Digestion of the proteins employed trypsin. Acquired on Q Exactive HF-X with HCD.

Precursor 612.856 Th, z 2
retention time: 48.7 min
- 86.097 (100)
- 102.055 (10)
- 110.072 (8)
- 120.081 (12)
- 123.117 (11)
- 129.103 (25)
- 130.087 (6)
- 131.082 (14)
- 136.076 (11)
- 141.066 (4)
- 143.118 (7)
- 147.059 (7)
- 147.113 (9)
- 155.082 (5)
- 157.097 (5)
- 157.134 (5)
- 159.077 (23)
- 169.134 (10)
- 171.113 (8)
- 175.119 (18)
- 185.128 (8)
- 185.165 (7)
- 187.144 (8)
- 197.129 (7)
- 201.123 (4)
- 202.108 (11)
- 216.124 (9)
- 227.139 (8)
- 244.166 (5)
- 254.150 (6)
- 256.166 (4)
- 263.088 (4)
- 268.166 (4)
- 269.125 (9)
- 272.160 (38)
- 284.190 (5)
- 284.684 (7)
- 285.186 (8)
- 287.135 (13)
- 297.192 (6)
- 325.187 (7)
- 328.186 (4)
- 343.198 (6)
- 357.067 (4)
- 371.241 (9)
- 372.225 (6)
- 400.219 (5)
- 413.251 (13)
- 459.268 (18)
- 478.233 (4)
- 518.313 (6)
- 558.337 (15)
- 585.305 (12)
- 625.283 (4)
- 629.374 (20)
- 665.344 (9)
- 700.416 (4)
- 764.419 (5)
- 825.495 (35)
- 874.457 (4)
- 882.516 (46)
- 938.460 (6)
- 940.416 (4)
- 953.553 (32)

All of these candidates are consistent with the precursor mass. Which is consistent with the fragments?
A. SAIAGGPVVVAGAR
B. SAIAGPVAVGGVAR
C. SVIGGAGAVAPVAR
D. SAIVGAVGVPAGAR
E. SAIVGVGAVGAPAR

Final answer: B, SAIAGPVAVGGVAR. Count the b and y ions that match: 9 for A, 12 for B, 1 for C, 4 for D and 5 for E.

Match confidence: 99%
Interpreted peaks: 175.119 y1, 459.268 y5, 558.337 y6, 629.374 y7, 825.495 y9, 413.251 y9²⁺, 882.516 y10, 953.553 y11, 159.077 b2, 272.160 b3, 343.198 b4, 400.219 b5, 141.066 b2-H2O, 254.150 b3-H2O, 325.187 b4-H2O, 131.082 a2, 244.166 a3, 372.225 a5, 129.103 int VG-CO, 143.118 int VA-CO, 155.082 int GP, 157.097 int VG, 157.134 int AI-CO, 169.134 int PV-CO, 171.113 int VA, 185.128 int AI, 197.129 int PV, 256.166 int AIA, 268.166 int PVA, 86.097 imm(L/I)